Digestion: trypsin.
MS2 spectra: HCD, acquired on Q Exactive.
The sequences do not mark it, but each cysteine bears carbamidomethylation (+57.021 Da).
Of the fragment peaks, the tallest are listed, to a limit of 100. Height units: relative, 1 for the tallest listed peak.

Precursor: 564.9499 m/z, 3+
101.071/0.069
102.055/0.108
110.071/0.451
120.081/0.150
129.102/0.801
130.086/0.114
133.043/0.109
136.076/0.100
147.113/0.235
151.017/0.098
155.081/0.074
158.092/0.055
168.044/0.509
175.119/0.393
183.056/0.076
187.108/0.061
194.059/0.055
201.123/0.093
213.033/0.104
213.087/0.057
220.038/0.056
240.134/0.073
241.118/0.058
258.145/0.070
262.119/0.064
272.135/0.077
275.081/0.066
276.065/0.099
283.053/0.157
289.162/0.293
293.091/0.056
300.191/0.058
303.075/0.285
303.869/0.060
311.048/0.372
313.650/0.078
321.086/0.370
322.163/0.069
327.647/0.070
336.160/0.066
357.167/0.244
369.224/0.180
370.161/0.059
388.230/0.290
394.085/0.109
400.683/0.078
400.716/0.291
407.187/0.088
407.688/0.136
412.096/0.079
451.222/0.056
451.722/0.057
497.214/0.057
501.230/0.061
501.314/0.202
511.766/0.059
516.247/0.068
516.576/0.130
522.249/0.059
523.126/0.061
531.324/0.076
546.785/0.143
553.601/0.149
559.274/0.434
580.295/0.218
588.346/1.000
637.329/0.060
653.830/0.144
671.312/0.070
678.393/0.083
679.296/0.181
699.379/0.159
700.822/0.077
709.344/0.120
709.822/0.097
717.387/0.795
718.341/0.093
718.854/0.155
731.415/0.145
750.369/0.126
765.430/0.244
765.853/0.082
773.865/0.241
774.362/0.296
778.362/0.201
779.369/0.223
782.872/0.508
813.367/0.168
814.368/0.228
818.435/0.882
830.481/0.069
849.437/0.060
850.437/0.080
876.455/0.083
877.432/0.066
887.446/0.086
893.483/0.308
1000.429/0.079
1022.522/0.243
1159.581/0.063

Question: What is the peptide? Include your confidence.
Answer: KEEFHEQSFRVEK (prob. 99%)

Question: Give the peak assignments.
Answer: 101.071 [imm Q], 102.055 [imm E], 110.071 [imm H], 120.081 [imm F], 129.102 [y1-H2O+], 130.086 [y1-NH3+], 147.113 [y1+], 240.134 [b2-H2O+], 241.118 [b2-NH3+], 258.145 [b2+], 327.647 [b5-NH3++], 336.160 [b5++], 370.161 [b3-NH3+], 400.683 [b6++], 511.766 [y8++], 516.247 [b4-H2O+], 522.249 [y12+++], 531.324 [y4+], 559.274 [precursor-NH3+++], 580.295 [y9++], 653.830 [y10++], 671.312 [b5+], 678.393 [y5+], 709.344 [b11++], 765.430 [y6+], 773.865 [b12++], 774.362 [y12-NH3++], 782.872 [y12++], 876.455 [y7-NH3+], 893.483 [y7+], 1022.522 [y8+], 1159.581 [y9+]